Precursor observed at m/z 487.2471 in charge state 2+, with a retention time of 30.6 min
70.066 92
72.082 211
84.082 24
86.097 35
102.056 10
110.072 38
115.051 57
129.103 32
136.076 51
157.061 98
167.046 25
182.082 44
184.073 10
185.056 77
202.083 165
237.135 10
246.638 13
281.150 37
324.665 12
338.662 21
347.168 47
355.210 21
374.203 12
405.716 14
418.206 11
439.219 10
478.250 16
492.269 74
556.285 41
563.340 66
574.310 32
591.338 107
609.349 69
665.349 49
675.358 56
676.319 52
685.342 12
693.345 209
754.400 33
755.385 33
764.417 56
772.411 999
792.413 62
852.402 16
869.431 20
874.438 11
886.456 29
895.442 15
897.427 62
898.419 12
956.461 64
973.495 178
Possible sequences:
- SNPTRHVY 99%
Elemental formula: C42H64N14O13
Calculated mass: 972.4777 Da
Intensity explained: 74%
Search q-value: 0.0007
Neutral mass: 972.480 Da
Fragment matches:
70.066  imm. P
72.082  imm. V
110.072  imm. H
136.076  imm. Y
182.082  y1
184.073  b2-18
185.056  b2-17
202.083  b2
237.135  internal-HV
281.150  y2
338.662  b6-17^2
355.210  internal-PTR
418.206  y3
492.269  internal-PTRH
556.285  b5
574.310  y4
591.338  internal-PTRHV
665.349  a6
675.358  y5
676.319  b6-17
693.345  b6
754.400  y6-18
755.385  y6-17
764.417  a7
772.411  y6
792.413  b7
869.431  y7-17
886.456  y7

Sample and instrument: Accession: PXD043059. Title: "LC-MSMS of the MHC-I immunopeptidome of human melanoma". Sample origin: Homo sapiens. Sample conditions: extract: MHC class I immunoprecipitated peptides. No protease was added before measurement. Data were collected on orbitrap.